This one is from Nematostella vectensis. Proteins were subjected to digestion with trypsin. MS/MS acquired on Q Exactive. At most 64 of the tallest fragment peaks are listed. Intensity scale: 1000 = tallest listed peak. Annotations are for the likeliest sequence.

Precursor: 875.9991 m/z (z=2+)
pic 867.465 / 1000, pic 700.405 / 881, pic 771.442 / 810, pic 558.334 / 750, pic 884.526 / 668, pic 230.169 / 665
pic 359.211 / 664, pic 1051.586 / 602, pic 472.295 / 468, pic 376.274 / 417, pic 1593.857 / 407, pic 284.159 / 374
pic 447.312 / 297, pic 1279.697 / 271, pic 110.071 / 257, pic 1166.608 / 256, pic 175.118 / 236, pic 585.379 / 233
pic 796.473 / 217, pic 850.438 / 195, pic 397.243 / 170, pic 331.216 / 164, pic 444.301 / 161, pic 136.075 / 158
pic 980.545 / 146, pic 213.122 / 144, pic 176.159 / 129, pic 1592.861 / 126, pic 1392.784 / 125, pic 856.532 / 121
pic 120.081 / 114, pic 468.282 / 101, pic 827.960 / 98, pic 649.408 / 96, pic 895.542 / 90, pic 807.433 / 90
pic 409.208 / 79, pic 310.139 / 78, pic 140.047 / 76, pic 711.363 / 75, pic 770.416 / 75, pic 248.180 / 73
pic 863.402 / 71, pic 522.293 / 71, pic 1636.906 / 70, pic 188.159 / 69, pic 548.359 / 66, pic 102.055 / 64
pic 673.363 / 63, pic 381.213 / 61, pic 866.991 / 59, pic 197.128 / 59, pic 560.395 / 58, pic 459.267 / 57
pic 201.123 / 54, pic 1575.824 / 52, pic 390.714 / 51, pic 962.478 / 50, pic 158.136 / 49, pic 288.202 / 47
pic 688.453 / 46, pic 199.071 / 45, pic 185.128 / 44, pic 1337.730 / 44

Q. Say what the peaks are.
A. {"175.118": "y1", "459.267": "y5", "558.334": "y6", "673.363": "y7", "770.416": "y8", "867.465": "y9", "980.545": "y10", "1051.586": "y11", "1166.608": "y12", "1279.697": "y13", "1392.784": "y14", "359.211": "b1", "472.295": "b2", "585.379": "b3", "700.405": "b4", "771.442": "b5", "884.526": "b6", "850.438": "y9-NH3", "331.216": "a1", "444.301": "a2", "856.532": "a6", "866.991": "parent-H2O++", "185.128": "AI internal", "310.139": "PPD internal", "409.208": "PPDV internal", "522.293": "PPDVL internal", "102.055": "imm(E)", "230.169": "whole tag"}

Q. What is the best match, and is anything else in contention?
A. (+229.16)-EIIDAIPPDVLGGGR (prob. 0.99)